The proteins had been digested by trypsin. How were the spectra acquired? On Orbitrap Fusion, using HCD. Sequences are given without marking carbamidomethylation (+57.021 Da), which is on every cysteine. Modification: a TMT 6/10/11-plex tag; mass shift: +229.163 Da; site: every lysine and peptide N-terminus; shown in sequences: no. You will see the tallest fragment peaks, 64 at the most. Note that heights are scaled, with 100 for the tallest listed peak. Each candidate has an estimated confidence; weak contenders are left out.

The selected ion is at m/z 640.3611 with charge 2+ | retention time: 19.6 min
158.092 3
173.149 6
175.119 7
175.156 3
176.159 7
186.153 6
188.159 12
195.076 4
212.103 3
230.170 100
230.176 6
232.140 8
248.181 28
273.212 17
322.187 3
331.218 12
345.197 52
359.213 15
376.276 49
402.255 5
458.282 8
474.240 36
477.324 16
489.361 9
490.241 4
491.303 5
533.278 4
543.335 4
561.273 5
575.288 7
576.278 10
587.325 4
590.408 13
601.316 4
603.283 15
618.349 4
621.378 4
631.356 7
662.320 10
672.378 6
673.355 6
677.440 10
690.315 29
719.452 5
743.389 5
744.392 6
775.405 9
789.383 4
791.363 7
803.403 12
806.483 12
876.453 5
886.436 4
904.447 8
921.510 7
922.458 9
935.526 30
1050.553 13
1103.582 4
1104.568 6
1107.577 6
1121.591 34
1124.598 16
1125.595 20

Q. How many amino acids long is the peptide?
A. 7 residues long.

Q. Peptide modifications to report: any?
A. No modification to report.

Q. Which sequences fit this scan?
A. EDESLTK
Confidence: 99%
Close rivals: none close

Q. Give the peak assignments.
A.
230.170,cleaved tag
376.276,y1
474.240,b2
690.315,b4
477.324,y2
359.213,b1
603.283,b3
590.408,y3
803.403,b5
331.218,a1
806.483,y5
662.320,a4
677.440,y4
775.405,a5
904.447,b6
921.510,y6
631.356,precursor-H2O 2+
575.288,a3
876.453,a6
886.436,b6-H2O